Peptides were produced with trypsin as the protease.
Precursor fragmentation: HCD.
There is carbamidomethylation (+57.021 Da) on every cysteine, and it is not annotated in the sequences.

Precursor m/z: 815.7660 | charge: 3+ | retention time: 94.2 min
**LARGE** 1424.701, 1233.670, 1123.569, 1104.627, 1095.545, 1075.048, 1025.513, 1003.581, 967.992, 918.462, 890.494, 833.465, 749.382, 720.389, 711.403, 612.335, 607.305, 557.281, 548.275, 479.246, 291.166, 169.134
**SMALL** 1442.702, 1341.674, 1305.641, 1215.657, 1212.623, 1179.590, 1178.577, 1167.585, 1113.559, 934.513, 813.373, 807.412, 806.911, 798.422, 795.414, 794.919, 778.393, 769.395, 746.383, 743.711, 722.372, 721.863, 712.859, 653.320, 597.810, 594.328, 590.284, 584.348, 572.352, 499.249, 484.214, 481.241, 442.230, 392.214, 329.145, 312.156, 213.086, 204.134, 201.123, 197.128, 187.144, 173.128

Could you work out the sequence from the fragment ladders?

With a charge of 3+, the precursor at m/z 815.7660 amounts to 2444.276 Da as a neutral molecule.

y ladder (C-terminus first), start = water + proton (19.018):
y2 204.134: +185.116 = a gap consistent with G + K
y3 291.166: +87.032 = S
y4 392.214: +101.048 = T
y5 479.246: +87.032 = S
y6 607.305: +128.059 = Q
y7 720.389: +113.084 = L/I
y8 833.465: +113.076 = L/I
y9 890.494: +57.029 = G
y10 1003.581: +113.087 = L/I
y11 1104.627: +101.046 = T
y12 1233.670: +129.043 = E
MH+ - last y ion: 1211.61 = a gap of unknown composition

The b series goes from the N-terminus, and its starting value is a proton (1.007):
b ion 329.145: +328.138 = a gap of unknown composition
b ion 442.230: +113.085 = L/I
b ion 499.249: +57.019 = G
b ion 612.335: +113.086 = L/I
b ion 711.403: +99.068 = V
b ion 1113.559: +402.156 = a gap of unknown composition
b ion 1212.623: +99.064 = V
b ion 1341.674: +129.051 = E
b ion 1442.702: +101.028 = T

Partial sequence: [gap 328.138]LGLV[gap 402.156]VETLGLLQSTS[gap 185.116]. Mass does not tell L from I, so L stands for either.

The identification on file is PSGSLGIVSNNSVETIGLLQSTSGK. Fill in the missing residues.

328.138 = PSGS (calculated 328.138)
402.156 = SNNS (calculated 402.150)
185.116 = GK (calculated 185.116)
Its calculated mass is 2444.276 Da, and the precursor gives 2444.276.

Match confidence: 99%
Peak assignments: 173.13 internal SL-CO, 201.12 internal SL, 204.13 y2+, 291.17 y3+, 329.15 b4+, 392.21 y4+, 442.23 b5+, 479.25 y5+, 481.24 b6-H2O+, 499.25 b6+, 590.28 y6-NH3+, 594.33 b7-H2O+, 607.31 y6+, 612.34 b7+, 711.40 b8+, 720.39 y7+, 833.47 y8+, 890.49 y9+, 1003.58 y10+, 1095.55 b12-H2O+, 1104.63 y11+, 1113.56 b12+, 1212.62 b13+, 1215.66 y12-H2O+, 1233.67 y12+, 1341.67 b14+, 1424.70 b15-H2O+, 1442.70 b15+